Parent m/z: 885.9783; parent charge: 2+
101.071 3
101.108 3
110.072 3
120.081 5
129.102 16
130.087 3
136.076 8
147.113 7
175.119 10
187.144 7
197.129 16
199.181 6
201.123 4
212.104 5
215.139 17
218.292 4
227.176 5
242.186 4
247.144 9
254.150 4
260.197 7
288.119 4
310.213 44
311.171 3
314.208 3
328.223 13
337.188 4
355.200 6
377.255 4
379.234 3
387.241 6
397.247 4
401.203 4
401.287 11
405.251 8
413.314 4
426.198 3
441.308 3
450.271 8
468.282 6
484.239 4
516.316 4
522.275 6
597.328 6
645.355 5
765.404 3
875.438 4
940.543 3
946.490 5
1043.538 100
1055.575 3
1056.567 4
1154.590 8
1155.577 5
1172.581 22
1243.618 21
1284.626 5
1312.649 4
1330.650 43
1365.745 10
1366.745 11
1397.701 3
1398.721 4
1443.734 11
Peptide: LTLLSAEPATEEDLLR (99%)
PTMs: none; Molecular formula: C77H131N19O28; Precursor error: +0.5 ppm; Explained intensity: 64%; Bonds covered: 11 of 15; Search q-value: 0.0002; Precursor neutral mass: 1769.942 Da; Stretches of unproven order: L1-T2, A9-E11
Explained peaks: {"y9": 1043.538, "b3-H2O": 310.213, "y12": 1330.650, "y10": 1172.581, "y11": 1243.618, "b2": 215.139, "b2-H2O": 197.129, "b3": 328.223, "y3": 401.287, "y13": 1443.734, "y1": 175.119, "a2": 187.144, "y9^2": 522.275, "int LL-CO": 199.181, "y8": 946.490, "int LL": 227.176, "y5": 645.355, "int LSAE": 401.203, "int LS": 201.123, "int SAE": 288.119, "a4": 413.314, "y12-H2O": 1312.649, "y4": 516.316, "int LLS": 314.208, "b4": 441.308}
Likely interfering peptide: KLYPNVDFYSGIILK (2+), giving y1 147.113, b2 242.186, y2 260.197, b3 405.251, y9 1055.575, b11 1284.626, y12 1365.745

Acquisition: Protease: trypsin. The measurements were made on Q Exactive.